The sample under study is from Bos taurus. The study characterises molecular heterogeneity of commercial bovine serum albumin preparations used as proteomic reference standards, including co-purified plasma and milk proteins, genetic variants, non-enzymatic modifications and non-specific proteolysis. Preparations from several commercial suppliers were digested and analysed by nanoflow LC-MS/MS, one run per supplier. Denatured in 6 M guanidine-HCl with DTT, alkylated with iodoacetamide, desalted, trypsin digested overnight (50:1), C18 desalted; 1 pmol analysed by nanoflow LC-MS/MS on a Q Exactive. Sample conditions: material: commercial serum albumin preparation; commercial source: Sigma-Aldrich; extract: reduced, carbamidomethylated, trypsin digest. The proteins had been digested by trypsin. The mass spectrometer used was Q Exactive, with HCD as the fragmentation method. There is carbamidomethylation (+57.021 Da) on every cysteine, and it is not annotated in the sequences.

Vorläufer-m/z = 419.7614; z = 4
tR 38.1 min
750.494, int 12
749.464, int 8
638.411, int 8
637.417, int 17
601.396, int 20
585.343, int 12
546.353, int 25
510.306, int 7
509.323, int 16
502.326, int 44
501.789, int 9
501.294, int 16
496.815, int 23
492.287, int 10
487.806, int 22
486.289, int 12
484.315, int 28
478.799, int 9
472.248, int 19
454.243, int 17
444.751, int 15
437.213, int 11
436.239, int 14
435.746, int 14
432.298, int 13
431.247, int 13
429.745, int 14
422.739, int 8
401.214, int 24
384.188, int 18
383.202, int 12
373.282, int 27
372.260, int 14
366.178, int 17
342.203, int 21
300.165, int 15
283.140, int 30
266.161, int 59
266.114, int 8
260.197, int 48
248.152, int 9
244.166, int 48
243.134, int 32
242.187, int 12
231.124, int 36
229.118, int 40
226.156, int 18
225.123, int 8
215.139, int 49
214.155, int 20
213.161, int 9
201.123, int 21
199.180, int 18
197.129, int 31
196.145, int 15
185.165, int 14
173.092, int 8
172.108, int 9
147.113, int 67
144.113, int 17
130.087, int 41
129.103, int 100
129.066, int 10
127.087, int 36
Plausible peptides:
  K[Carbamyl]QTALVELLKHKPK, 0.45
  [Carbamyl]-KQTALVELLKHKPK, 0.45
Same sequence; the site is what is uncertain.
Peak annotations, taking the likeliest candidate:
- 129.103: y1-18
- 130.087: y1-17
- 144.113: a1
- 147.113: y1
- 226.156: y2-18
- 244.166: y2
- 283.140: b2-17
- 300.165: b2
- 342.203: int. LVE
- 372.260: y3
- 383.202: b3-18
- 384.188: b3-17
- 401.214: b3
- 432.298: y7^2
- 454.243: b4-18
- 472.248: b4
- 484.315: int. ELLK
- 487.806: y8-18^2
- 492.287: y4-17
- 496.815: y8^2
- 509.323: y4
- 546.353: y9^2
- 585.343: b5
- 637.417: y5
- 638.411: y11^2
- 750.494: y6